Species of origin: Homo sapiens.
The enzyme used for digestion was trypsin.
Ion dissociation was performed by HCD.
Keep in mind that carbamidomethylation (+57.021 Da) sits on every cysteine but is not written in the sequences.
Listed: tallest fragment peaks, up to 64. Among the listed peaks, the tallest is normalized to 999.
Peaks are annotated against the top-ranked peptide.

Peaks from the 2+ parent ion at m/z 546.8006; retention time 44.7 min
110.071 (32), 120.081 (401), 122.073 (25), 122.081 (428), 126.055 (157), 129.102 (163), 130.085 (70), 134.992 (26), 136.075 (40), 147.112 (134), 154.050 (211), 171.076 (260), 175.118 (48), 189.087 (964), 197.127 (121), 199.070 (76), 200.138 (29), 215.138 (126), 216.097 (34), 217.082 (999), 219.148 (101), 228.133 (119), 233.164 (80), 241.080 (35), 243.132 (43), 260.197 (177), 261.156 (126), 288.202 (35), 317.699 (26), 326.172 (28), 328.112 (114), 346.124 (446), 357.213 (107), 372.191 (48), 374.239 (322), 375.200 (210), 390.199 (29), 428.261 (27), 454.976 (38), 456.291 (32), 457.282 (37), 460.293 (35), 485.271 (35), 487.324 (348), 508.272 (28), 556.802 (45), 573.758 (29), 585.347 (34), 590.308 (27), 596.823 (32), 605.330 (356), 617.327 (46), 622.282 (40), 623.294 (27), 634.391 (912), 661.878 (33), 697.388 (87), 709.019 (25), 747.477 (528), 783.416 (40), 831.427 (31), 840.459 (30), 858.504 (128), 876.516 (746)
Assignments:
147.11  y1
260.20  y2
374.24  y3
487.32  y4
634.39  y5
317.70  y5^2+
747.48  y6
876.52  y7
217.08  b2
346.12  b3
129.10  y1-H2O
130.09  y1-NH3
357.21  y3-NH3
858.50  y7-H2O
199.07  b2-H2O
328.11  b3-H2O
189.09  a2
200.14  int LN-CO
215.14  int EI-CO
228.13  int LN
243.13  int EI
372.19  int EIF-H2O
375.20  int FLN
390.20  int EIF
120.08  immonium F
Hits:
#1 SQ[+0.9840]EIFLNLK, probability 99%
Modifications: deamidation on Q2 | Theoretical neutral mass: 1091.5863 Da | Species: Homo sapiens | Residues the ladder does not order: S1-Q2